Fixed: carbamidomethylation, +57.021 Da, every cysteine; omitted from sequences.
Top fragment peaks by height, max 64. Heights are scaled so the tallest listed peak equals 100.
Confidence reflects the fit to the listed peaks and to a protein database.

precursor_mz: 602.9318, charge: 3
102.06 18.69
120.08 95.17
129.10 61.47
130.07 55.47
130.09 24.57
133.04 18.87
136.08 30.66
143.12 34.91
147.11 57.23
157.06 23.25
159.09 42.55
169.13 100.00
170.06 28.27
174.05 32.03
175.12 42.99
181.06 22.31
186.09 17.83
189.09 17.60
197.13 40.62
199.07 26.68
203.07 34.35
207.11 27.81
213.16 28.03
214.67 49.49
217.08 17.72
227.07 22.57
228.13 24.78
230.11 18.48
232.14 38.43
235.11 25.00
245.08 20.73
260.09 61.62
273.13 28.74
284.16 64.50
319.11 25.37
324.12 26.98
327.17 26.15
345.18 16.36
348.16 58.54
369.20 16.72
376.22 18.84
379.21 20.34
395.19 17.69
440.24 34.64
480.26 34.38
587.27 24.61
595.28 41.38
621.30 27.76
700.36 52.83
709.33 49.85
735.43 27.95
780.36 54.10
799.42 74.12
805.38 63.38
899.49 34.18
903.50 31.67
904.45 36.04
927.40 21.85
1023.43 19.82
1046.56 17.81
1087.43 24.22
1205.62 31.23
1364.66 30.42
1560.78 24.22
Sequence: SDGLSFLCM[+15.9949]ANDTFGR
Conf.: 0.99
Alternative assignments: none found
PTMs: oxidation on M9; Elemental formula: C75H115N21O27S2; Precursor error: +1.3 ppm; Observed mass: 1805.774 Da; Order not shown by the fragments: S1-D2, L4-L7
What each peak is: {"120.08": "imm. F", "260.09": "b3", "780.36": "y7", "709.33": "y6", "175.12": "y1", "595.28": "y5", "232.14": "y2", "480.26": "y4", "203.07": "b2", "1087.43": "y9", "927.40": "y8", "379.21": "y3", "1023.43": "y9-CH4SO", "133.04": "imm. C(cam)"}

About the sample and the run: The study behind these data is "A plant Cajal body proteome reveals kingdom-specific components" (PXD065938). The sample analysed here came from Nicotiana benthamiana. Conditions of this sample: material: leaf; extract: streptavidin-enriched biotinylated proteins; treatment: biotin labelling; method: Q Exactive HF, top7; pooled peak list. Protease used: trypsin. The software merged each recognised isotope cluster into one peak at charge 1.